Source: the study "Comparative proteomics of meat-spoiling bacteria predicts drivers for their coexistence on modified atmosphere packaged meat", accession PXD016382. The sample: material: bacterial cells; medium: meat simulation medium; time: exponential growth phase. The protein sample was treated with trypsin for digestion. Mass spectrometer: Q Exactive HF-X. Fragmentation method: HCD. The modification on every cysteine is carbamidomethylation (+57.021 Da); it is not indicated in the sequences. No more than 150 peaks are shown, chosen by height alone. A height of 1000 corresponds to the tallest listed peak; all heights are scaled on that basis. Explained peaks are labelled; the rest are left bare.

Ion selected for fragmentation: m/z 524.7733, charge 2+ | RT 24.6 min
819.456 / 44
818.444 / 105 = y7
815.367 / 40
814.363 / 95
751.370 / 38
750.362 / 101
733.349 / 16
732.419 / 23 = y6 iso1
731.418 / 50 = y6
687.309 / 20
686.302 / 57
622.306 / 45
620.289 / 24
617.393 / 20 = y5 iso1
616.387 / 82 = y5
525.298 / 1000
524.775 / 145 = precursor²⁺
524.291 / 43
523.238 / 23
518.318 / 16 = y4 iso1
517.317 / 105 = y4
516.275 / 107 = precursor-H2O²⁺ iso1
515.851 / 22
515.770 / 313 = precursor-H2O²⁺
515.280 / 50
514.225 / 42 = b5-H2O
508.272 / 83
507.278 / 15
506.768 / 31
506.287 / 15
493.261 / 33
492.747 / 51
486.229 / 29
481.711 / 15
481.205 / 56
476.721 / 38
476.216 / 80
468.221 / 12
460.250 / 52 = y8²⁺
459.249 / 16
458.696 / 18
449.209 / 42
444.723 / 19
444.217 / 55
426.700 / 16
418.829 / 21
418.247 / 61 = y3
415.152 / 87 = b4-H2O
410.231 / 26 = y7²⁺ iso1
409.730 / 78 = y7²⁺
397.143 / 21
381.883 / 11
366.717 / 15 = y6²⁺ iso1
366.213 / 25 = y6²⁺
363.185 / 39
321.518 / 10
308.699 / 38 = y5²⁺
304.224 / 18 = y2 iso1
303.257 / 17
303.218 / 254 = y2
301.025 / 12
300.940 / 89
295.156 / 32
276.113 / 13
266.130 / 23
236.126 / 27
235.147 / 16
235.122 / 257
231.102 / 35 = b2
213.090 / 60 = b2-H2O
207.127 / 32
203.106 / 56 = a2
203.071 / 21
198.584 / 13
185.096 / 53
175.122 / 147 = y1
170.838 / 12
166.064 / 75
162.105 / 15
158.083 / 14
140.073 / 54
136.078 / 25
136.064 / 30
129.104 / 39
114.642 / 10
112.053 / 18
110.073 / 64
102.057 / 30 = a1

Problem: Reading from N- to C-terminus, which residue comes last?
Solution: That is arginine (R).

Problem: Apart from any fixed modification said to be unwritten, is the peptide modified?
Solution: No, none to report.

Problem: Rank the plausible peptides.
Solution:
1) ETSDVVDKR (99%)

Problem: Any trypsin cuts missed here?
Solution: Yes, 1: after K8.

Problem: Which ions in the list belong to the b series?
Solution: b2.

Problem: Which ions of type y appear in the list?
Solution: y1, y2, y3, y4, y5, y6, y7 and y8.